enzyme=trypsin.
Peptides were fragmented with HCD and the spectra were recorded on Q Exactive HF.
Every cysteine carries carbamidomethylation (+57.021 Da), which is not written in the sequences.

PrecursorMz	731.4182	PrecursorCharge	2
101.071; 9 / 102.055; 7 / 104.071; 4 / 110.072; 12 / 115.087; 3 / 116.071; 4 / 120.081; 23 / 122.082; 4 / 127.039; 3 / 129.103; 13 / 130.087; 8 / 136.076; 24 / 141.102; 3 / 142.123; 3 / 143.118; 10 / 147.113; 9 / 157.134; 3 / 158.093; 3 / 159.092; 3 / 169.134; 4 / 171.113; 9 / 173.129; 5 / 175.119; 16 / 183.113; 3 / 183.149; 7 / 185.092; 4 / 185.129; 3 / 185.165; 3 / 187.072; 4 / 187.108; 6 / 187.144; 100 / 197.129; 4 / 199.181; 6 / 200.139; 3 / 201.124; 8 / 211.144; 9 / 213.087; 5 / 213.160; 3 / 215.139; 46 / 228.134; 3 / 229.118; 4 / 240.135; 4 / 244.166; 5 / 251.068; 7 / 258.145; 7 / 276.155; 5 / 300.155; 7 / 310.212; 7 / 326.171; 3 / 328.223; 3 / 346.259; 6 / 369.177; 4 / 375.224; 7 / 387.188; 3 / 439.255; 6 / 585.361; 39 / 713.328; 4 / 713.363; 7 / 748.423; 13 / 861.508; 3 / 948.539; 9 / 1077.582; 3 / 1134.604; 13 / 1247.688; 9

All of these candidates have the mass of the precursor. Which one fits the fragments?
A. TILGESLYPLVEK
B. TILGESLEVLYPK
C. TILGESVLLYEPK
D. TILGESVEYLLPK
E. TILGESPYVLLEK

Option A, TILGESLYPLVEK.

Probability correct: 0.99
Fragment annotation: 147.113 y1, 276.155 y2, 375.224 y3, 585.361 y5, 748.423 y6, 861.508 y7, 948.539 y8, 1077.582 y9, 1134.604 y10, 1247.688 y11, 215.139 b2, 328.223 b3, 129.103 y1-H2O, 130.087 y1-NH3, 258.145 y2-H2O, 197.129 b2-H2O, 310.212 b3-H2O, 187.144 a2, 143.118 internal LG-CO, 171.113 internal LG, 173.129 internal SL-CO, 183.113 internal SL-H2O, 183.149 internal PL-CO, 185.165 internal LV-CO, 187.072 internal GE, 201.124 internal SL, 211.144 internal PL, 213.160 internal LV, 229.118 internal VE, 300.155 internal LGE, 387.188 internal LGES, 439.255 internal PLVE, 102.055 immonium E, 136.076 immonium Y